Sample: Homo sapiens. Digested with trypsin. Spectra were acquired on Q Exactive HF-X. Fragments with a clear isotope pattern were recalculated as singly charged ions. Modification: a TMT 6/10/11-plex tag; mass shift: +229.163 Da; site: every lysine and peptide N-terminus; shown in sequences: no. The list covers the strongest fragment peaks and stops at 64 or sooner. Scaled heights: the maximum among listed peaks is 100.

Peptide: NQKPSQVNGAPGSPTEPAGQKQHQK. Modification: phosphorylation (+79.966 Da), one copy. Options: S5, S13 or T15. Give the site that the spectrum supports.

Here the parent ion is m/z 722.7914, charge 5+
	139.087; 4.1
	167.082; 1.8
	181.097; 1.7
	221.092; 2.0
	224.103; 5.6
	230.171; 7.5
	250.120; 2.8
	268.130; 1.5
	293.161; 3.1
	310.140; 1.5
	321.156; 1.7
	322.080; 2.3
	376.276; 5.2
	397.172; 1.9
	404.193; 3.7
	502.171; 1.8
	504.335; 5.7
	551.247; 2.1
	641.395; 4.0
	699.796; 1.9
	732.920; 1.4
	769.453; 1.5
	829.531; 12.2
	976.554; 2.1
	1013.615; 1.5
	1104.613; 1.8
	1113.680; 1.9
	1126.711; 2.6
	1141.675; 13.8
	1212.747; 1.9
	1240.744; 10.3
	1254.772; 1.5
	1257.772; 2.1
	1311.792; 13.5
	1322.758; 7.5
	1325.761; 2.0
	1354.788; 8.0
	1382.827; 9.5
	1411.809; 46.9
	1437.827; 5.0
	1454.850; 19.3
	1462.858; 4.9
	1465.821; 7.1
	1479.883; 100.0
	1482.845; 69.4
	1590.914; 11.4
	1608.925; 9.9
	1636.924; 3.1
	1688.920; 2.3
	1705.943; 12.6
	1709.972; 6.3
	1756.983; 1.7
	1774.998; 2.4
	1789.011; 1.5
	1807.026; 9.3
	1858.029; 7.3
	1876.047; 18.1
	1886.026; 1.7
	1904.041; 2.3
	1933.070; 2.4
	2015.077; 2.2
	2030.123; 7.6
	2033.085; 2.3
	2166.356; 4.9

y11 at 1709.972 and y12 at 1807.026 can be matched with the modification on S13, but not with it on T15. Placement on S13 fits b6 at 1141.675, b9 at 1411.809 and b10 at 1482.845; placement on S5 does not. Position of the modification: S13. Written out: NQKPSQVNGAPGS(ph)PTEPAGQKQHQK.

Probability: 99%
Fragment assignments: 376.276: y1; 504.335: y2; 641.395: y3; 769.453: y4; 1126.711: y5; 1254.772: y6; 1311.792: y7; 1382.827: y8; 1479.883: y9; 1608.925: y10; 1709.972: y11; 1807.026: y12; 829.531: b3; 1013.615: b5; 1141.675: b6; 1240.744: b7; 1354.788: b8; 1411.809: b9; 1482.845: b10; 1636.924: b12; 1462.858: y9-NH3; 1590.914: y10-H2O; 1789.011: y12-H2O; 1876.047: y13-H3PO4; 1933.070: y14-H3PO4; 2030.123: y15-H3PO4; 1465.821: b10-NH3; 732.920: b10-H2O²⁺; 1705.943: b13-H3PO4; 1904.041: b15-H3PO4; 2033.085: b16-H3PO4; 1113.680: a6; 1212.747: a7; 1454.850: a10; 322.080: int(PGS(ph)); 230.171: intact tag